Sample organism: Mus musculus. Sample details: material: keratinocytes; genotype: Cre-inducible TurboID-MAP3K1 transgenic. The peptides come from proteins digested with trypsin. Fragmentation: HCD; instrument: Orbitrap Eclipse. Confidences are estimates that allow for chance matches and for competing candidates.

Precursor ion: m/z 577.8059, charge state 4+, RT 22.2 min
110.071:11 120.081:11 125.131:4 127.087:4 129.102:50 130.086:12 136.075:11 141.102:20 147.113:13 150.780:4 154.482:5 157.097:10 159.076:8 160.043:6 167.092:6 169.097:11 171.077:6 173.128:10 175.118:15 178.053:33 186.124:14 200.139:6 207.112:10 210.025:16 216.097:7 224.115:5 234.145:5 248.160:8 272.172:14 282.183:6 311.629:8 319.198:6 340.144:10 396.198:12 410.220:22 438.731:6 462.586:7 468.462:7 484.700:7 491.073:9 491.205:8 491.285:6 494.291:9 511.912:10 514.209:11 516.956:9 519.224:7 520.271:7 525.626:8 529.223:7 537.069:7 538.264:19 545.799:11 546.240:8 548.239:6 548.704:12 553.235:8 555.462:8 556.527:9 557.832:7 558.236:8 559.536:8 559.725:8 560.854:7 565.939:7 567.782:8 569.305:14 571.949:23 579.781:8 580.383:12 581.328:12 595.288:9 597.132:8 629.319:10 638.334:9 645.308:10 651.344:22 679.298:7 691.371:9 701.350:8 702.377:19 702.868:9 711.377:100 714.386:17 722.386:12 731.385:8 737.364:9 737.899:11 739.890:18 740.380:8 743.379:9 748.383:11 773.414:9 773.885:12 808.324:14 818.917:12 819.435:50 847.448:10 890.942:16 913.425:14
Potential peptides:
#1 [Carbamidomethyl]-KAASLGSSQPSRPHVGEAATATK (prob. 20%)
#2 K[Carbamidomethyl]AASLGSSQPSRPHVGEAATATK (prob. 10%)
#3 KAASLGSSQPSRPH[Carbamidomethyl]VGEAATATK (prob. 5%)
The peaks do not settle the modification site.
Neutral mass: 2307.194 Da
Fragment assignments (first sequence): 147.113 (y1); 248.160 (y2); 319.198 (y3); 491.285 (y5); 691.371 (y7); 748.383 (y8); 847.448 (y9); 711.377 (y14^2); 818.917 (y16^2); 890.942 (y18^2); 186.124 (b1); 731.385 (b14^2); 129.102 (y1-H2O); 130.086 (y1-NH3); 702.377 (y14-H2O^2); 702.868 (y14-NH3^2); 120.081 (b2-H2O^2); 722.386 (b14-H2O^2); 110.071 (immonium H)